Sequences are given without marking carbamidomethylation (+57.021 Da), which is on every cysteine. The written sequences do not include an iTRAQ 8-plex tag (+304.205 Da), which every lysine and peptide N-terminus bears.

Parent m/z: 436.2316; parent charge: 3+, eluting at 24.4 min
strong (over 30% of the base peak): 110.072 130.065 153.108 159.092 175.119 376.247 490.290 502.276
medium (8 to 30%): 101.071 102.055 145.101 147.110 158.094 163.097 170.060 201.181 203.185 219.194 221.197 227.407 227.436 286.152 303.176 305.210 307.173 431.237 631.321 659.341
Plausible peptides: {"ANWEAQQR": "99%"}
Modified residues: only the fixed ones | Formula: C49[13C]7H87N18[15N]O17 | Bond coverage: 7 of 7 | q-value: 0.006 | Precursor neutral mass: 1305.673 Da
Marked peaks:
* 175.119 = y_1+ +R
* 303.176 = y_2+ +Q
* 431.237 = y_3+ +Q
* 502.276 = y_4+ +A
* 631.321 = y_5+ +E
* 376.247 = b_1+ +A
* 490.290 = b_2+ +N
* 158.094 = y_1-NH3+
* 286.152 = y_2-NH3+
* 659.341 = b_3-NH3+
* 101.071 = imm(Q)
* 102.055 = imm(E)
* 159.092 = imm(W)

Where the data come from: Species: Capra hircus. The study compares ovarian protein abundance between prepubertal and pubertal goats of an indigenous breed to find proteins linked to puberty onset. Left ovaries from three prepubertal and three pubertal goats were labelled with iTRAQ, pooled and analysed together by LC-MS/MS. Sample details: strain: Anhui white goat; material: ovary; itraq mix: prepubertal and pubertal ovaries. The digestion used trypsin. Mass spectrometer used: Q Exactive HF.